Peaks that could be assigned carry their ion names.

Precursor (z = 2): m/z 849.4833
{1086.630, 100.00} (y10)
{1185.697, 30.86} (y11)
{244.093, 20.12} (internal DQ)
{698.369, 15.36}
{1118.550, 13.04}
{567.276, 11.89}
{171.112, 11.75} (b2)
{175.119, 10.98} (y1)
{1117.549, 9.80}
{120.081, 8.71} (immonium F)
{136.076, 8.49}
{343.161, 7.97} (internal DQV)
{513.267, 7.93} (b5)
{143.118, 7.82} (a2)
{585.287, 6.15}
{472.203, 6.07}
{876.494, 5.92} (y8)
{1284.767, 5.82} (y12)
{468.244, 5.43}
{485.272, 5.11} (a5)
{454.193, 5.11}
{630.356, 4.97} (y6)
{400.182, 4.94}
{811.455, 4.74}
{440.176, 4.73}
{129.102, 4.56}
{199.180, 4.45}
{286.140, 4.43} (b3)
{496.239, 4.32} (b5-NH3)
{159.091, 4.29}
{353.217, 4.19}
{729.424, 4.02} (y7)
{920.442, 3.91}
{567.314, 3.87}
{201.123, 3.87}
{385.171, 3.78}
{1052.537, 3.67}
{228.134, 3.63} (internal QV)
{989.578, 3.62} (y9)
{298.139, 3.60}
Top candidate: GIDQVVPLFVAAALER - confident, 99%
Mods: none
Share of listed intensity explained: 65%
Backbone bonds with an ion: 10 of 15
Protein: Importin 7 (ipo7, A0A8C4EP22)
Location: 753-768
Taxon: Dicentrarchus labrax
Precursor neutral mass: 1696.952 Da
Order not fixed by the main ion series: G1-I2, A11-E15

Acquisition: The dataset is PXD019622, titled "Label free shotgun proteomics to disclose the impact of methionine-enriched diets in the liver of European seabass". Sample: Dicentrarchus labrax. Experimental condition: material: liver; time: 85 days of feeding. enzyme=trypsin. Which instrument? Q Exactive.